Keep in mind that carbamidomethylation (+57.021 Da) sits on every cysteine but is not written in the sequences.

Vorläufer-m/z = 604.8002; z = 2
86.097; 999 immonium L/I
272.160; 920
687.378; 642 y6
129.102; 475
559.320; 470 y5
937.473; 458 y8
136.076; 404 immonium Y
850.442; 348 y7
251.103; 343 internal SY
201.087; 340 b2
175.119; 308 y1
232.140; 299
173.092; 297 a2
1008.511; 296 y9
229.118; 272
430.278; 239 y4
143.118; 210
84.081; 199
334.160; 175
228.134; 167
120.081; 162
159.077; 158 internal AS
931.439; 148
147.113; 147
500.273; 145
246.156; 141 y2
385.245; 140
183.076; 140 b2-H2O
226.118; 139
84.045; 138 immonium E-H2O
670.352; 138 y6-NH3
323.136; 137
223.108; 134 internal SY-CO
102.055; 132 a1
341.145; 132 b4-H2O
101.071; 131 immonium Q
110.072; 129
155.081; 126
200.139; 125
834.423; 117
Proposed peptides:
1. EAASYQEALAR	99%
Modified residues: none
Molecular formula: C51H81N15O19
Theoretical neutral mass: 1207.5833 Da
Bond coverage: 8 of 10

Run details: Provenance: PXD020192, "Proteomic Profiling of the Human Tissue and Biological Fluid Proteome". The sample analysed here came from Homo sapiens. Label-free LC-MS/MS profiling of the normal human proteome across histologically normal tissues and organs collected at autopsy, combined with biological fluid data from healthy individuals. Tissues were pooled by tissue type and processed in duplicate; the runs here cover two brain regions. Recorded for this sample: material: medulla oblongata; clinical group: normal. The sample was digested using trypsin. Instrument: Q Exactive HF (fragmentation by HCD).